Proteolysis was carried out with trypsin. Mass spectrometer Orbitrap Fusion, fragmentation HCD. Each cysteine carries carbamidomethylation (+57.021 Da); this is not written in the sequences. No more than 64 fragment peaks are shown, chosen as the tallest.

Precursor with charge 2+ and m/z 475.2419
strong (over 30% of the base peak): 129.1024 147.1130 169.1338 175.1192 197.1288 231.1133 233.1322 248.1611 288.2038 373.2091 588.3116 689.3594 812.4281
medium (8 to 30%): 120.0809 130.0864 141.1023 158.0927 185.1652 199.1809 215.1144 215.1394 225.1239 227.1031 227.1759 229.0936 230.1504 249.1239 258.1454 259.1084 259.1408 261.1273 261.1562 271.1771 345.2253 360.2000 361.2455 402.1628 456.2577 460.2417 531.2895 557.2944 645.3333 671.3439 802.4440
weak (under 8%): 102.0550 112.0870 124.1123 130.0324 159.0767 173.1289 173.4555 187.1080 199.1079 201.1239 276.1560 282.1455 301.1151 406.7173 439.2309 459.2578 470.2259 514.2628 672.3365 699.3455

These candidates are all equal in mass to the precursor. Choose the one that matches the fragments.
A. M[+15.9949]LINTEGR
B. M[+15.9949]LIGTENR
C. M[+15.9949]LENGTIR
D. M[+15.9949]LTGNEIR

Result: D, M[+15.9949]LTGNEIR. Looking at matched b and y ions, we get 4 for A, 4 for B, 5 for C and 7 for D.

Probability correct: 99%
Assigned peaks:
m/z 689.3594: y6
m/z 233.1322: a2
m/z 175.1192: y1
m/z 588.3116: y5
m/z 288.2038: y2
m/z 197.1288: b2-CH4SO
m/z 158.0927: y1-NH3
m/z 261.1273: b2
m/z 802.4440: y7
m/z 671.3439: y6-H2O
m/z 531.2895: y4
m/z 271.1771: y2-NH3
m/z 402.1628: internal-TGNE
m/z 301.1151: internal-GNE
m/z 672.3365: y6-NH3
m/z 102.0550: immonium E
m/z 112.0870: immonium R-NH3
m/z 514.2628: y4-NH3